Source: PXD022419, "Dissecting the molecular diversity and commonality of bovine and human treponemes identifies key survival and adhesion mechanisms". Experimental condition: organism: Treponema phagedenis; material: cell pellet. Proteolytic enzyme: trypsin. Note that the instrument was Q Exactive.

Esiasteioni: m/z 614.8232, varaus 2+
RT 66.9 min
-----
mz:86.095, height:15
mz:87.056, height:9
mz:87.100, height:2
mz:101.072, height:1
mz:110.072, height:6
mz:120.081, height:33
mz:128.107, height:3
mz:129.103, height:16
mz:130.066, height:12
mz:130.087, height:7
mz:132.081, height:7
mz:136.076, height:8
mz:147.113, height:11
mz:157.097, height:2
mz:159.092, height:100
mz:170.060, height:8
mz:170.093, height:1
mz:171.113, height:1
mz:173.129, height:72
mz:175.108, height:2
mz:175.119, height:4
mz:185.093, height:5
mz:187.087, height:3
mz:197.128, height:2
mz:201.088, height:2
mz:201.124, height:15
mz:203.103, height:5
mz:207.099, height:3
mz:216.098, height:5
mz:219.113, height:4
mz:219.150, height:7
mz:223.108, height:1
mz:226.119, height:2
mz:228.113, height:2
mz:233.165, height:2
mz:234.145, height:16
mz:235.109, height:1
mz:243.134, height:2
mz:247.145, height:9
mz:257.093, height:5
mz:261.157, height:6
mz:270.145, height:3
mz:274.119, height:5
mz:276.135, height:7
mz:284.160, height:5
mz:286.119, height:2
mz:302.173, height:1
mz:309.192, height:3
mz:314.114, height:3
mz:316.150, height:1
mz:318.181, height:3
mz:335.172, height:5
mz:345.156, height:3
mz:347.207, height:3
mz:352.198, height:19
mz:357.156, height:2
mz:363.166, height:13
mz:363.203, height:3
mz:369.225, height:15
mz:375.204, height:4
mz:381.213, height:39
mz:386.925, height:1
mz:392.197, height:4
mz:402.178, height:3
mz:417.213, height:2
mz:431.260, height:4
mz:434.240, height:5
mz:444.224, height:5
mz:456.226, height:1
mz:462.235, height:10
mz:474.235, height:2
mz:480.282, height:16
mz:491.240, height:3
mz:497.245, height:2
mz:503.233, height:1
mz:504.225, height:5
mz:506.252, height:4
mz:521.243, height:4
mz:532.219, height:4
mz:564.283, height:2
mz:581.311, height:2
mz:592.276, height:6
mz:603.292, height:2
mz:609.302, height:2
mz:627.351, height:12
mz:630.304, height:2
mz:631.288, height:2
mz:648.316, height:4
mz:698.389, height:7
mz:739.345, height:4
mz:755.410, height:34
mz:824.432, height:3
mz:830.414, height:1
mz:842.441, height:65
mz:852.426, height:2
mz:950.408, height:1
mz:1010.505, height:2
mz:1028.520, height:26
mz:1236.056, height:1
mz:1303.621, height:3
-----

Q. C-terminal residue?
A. It is lysine (K).

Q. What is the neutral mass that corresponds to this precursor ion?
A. (m/z − 1.00728) × 2 = 1227.632 Da.

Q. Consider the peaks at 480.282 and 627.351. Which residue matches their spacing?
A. The spacing of 147.069 matches phenylalanine (F), whose residue mass is 147.068.

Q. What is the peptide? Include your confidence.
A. SLWSGAFVFSK, near certain, 99%

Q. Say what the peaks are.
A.
86.095	L/I immonium
120.081	F immonium
129.103	y1-H2O+
130.087	y1-NH3+
147.113	y1+
159.092	W immonium
173.129	a2+
201.124	b2+
216.098	internal-SGA
219.113	internal-AF
219.150	internal-FV-CO
234.145	y2+
235.109	internal-FS
247.145	internal-FV
274.119	internal-WS
276.135	internal-GAF
318.181	internal-AFV
363.166	internal-SGAF
363.203	y3-H2O+
375.204	internal-GAFV
381.213	y3+
402.178	internal-WSGA
444.224	internal-LWSG
456.226	b4-H2O+
474.235	b4+
480.282	y4+
506.252	y9-NH3++
627.351	y5+
698.389	y6+
755.410	y7+
824.432	y8-H2O+
830.414	b8-H2O+
842.441	y8+
1010.505	y9-H2O+
1028.520	y9+
Likely co-fragmented peptide: TTVFLSDINNFAEMNK (3+), giving b2+ 203.103, y2+ 261.157, b3+ 302.173, y3+ 392.197, y4+ 521.243, y5+ 592.276, y6+ 739.345